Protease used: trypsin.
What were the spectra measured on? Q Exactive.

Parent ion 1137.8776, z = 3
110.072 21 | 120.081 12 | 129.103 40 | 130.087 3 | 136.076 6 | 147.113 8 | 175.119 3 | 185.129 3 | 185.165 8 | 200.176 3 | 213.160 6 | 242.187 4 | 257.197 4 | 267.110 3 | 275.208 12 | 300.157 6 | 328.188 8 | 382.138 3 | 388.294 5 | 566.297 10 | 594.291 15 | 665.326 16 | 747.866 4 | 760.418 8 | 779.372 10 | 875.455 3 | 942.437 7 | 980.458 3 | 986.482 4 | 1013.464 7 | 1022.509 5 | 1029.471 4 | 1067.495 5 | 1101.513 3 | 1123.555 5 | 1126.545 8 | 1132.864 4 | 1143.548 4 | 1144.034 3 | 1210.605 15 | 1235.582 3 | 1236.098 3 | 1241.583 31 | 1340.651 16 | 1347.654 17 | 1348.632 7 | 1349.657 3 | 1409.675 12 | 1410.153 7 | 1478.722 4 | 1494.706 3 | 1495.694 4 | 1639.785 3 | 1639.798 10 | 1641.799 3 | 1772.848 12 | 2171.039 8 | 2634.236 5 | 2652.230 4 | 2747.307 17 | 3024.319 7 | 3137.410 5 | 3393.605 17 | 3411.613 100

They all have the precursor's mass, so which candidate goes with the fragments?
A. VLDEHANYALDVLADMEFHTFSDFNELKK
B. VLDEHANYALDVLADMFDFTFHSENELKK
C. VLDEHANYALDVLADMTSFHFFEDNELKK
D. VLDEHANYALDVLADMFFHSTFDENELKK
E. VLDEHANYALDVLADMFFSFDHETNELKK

VLDEHANYALDVLADMFFHSTFDENELKK, listed as D.

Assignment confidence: confident
Fragment assignments: 3411.613 is p+, 129.103 is y1-H2O+, 1241.583 is b11+, 110.072 is immonium H, 2747.307 is y23+, 1347.654 is y11+, 1340.651 is b12+, 665.326 is b6+, 1210.605 is y10+, 594.291 is b5+, 1409.675 is y24++, 1772.848 is y14+, 120.081 is immonium F, 275.208 is y2+, 779.372 is b7+, 566.297 is a5+, 1639.798 is b15+, 328.188 is b3+, 760.418 is y6+, 147.113 is y1+, 185.165 is a2+, 1126.545 is b10+, 2171.039 is y18+, 3024.319 is b26+, 942.437 is b8+, 1013.464 is b9+, 300.157 is int(ALD), 136.076 is immonium Y, 213.160 is b2+, 1123.555 is y9+, 2634.236 is b23-H2O+, 388.294 is y3+, 1022.509 is y8+, 3137.410 is b27+, 2652.230 is b23+, 1143.548 is y19++, 257.197 is y2-H2O+, 747.866 is y12++, 242.187 is int(LK), 1494.706 is y12+, 185.129 is int(AL), 1101.513 is b19++, 130.087 is y1-NH3+, 382.138 is int(DEH), 875.455 is y7+, 1235.582 is y21++, 267.110 is int(EH), 1641.799 is y13+